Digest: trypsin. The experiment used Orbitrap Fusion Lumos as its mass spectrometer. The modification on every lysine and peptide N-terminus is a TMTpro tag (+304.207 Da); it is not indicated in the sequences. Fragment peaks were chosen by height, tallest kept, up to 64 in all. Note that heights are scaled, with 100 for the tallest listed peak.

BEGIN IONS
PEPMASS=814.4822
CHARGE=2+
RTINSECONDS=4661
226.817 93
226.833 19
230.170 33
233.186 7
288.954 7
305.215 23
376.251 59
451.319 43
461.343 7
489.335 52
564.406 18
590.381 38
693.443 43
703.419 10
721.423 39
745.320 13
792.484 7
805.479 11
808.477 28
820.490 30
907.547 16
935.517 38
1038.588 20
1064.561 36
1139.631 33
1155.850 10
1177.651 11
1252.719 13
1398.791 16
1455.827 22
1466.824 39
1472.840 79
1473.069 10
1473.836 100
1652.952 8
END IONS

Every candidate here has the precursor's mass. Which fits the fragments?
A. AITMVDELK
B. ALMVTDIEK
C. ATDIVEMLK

Final answer: A, AITMVDELK. Totals of matched b and y ions: 16 for A, 10 for B and 6 for C.

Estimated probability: 99%
Labelled peaks: tag ion (305.215), b1 (376.251), y1 (451.319), a2 (461.343), b2 (489.335), y2 (564.406), b3 (590.381), y3 (693.443), b4-H2O (703.419), b4 (721.423), parent-H2O++ (805.479), y4 (808.477), b5 (820.490), y5 (907.547), b6 (935.517), y6 (1038.588), b7 (1064.561), y7 (1139.631), b8 (1177.651), y8 (1252.719)